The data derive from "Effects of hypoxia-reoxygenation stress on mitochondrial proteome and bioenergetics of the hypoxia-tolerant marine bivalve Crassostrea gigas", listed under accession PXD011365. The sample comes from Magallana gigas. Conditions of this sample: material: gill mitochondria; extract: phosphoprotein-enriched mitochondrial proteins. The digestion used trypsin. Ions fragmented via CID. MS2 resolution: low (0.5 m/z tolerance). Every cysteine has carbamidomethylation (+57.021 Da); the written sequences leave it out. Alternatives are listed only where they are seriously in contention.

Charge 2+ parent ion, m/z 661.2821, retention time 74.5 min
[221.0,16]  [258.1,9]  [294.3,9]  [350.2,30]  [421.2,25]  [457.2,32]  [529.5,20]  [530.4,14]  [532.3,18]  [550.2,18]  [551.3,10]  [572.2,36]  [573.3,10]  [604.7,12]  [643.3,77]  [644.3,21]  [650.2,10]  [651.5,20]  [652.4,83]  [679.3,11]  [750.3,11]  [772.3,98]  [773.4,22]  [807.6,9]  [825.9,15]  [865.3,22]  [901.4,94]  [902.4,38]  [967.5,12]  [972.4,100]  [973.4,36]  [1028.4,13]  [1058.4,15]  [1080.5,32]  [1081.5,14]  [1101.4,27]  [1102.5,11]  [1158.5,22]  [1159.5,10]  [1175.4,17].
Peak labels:
- 972.4: y8
- 772.3: y6
- 901.4: y7
- 652.4: p-H2O²⁺
- 643.3: y5
- 902.4: y7 iso1
- 973.4: y8 iso1
- 572.2: y4
- 457.2: y3
- 350.2: b3
- 1101.4: y9
- 421.2: b4
- 773.4: y6 iso1
- 865.3: b8
- 1158.5: y10
- 644.3: y5 iso1
- 550.2: b5
- 1175.4: b10
- 221.0: b2
- 1028.4: b9
- 1102.5: y9 iso1
- 679.3: b6
- 750.3: b7
- 1159.5: y10 iso1
- 573.3: y4 iso1
- 294.3: y2
Best match: YGEAEEAN[Deamidated]YFK, almost certain, 99%
Modifications: deamidation on N8
Calculated monoisotopic mass: 1320.5510 Da
Precursor error: -1.0 ppm
Matched intensity: 81%
Bond coverage: 10 of 10
Residues the ladder does not order: none